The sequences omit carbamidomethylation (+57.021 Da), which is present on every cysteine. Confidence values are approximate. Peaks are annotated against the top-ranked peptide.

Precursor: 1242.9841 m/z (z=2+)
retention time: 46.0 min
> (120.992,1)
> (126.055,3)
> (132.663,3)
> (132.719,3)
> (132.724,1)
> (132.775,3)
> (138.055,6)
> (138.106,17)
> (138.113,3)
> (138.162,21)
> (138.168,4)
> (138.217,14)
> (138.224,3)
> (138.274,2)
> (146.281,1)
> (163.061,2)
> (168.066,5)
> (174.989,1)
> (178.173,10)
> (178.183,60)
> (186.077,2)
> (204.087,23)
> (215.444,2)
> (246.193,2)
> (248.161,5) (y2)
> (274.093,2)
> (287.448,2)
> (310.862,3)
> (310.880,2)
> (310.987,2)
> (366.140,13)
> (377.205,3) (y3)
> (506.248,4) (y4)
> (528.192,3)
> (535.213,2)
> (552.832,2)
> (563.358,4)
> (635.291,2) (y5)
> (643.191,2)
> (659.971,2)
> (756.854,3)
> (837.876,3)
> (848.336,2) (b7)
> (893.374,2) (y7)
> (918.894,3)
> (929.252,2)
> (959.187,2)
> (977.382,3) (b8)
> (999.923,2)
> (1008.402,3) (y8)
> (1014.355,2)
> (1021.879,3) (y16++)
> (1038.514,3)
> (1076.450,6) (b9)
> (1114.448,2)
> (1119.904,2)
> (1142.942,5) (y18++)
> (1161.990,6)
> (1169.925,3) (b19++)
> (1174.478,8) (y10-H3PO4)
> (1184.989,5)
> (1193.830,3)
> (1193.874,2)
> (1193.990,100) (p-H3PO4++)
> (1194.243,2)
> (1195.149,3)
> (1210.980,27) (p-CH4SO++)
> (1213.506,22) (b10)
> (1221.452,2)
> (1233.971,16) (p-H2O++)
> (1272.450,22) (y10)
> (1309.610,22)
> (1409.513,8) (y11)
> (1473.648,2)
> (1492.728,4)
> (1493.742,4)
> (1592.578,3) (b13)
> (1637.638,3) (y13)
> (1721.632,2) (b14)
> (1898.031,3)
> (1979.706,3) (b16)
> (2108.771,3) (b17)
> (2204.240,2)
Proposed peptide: AELEEM[Oxidation]EEVHPS[Phospho]DEEEEETK (secure, 99%)
Bond coverage: 14 of 19
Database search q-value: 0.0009
Protein: Microtubule-associated protein 1A (Map1a, Q9QYR6)
Protein's organism: Mus musculus
Measured neutral mass: 2483.954 Da

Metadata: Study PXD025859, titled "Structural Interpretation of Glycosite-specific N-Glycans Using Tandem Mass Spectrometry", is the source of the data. Recorded for this sample: organism: Mus musculus; material: brain; treatment: fucosidase. The digestion used trypsin. Run on Orbitrap Fusion Lumos, fragmented with HCD.